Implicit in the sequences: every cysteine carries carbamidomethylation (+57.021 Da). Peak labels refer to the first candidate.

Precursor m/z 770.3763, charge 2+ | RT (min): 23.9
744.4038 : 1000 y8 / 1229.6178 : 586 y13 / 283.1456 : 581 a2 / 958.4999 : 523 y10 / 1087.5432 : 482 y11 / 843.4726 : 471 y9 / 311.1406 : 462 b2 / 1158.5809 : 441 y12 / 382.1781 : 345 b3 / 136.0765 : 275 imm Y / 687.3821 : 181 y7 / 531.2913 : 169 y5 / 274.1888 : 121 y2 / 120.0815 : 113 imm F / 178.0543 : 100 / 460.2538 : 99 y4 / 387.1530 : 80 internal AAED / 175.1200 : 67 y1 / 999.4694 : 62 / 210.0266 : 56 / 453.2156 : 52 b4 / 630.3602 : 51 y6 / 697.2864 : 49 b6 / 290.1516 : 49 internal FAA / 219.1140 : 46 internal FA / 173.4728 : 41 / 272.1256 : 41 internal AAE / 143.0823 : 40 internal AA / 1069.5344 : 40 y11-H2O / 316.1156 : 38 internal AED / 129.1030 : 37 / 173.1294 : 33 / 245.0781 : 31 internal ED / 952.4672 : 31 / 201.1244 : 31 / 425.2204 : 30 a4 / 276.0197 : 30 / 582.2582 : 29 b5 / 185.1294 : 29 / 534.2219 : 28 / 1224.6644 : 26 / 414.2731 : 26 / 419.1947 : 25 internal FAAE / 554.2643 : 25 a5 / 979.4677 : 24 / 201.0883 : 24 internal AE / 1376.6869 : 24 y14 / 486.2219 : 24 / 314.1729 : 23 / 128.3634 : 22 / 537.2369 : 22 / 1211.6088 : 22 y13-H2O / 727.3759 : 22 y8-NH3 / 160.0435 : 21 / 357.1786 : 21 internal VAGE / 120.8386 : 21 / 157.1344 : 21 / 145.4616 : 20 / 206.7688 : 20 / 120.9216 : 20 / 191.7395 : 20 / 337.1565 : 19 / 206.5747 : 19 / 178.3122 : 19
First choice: YFAAEDVGGVAGEVR [0.99]
Mods: none
Elemental formula: C68H102N18O23
Calculated monoisotopic mass: 1538.7365 Da
Precursor mass error: +1.0 ppm
Matched intensity: 89%
Measured neutral mass: 1538.738 Da

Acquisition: The material is from Candidatus Kuenenia stuttgartensis. Sample conditions: run type: fraction series; strain: CSTR1; material: cell extract; extract: size exclusion fraction F3 (0.5 mL); fraction: F3. Enzyme used for proteolysis: trypsin. Spectra were recorded on Orbitrap Fusion using HCD fragmentation.